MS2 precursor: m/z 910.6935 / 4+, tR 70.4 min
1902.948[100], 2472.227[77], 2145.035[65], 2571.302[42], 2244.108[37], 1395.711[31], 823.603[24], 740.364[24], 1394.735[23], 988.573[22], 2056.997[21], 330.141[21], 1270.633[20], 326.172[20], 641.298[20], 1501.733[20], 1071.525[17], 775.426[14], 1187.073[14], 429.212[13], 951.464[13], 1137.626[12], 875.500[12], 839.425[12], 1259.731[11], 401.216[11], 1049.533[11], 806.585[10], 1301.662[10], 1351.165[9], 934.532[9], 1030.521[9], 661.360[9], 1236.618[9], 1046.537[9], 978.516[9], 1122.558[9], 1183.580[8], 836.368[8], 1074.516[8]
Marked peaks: 326.172 internal PID, 330.141 b3, 401.216 a4, 429.212 b4, 641.298 internal PIDWE, 740.364 internal PIDWEV, 775.426 y7, 951.464 y18++, 1046.537 y10, 1122.558 y22++, 1183.580 y11, 1187.073 y23++, 1236.618 y24++, 1270.633 y12, 2145.035 y21, 2244.108 y22, 2472.227 y24, 2571.302 y25
Candidate: SQNVPIDWEVVEVSGVESETGKSHGVDEAVESLK (confidence 90%)
Theoretical neutral mass: 3638.7588 Da
Mass error: -3.8 ppm
Source protein: Isocitrate dehydrogenase [NAD] subunit 1, mitochondrial (IDH1, A0A1D8PEM5)
Organism: Candida albicans
Neutral mass: 3638.745 Da
Residues the ladder does not order: S1-N3, P5-E9, S14-V16, E17-K22, G25-D27, E28-K34

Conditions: The biological material was derived from Candida albicans. The protease used was trypsin. Measurements were performed with Q Exactive as the instrument.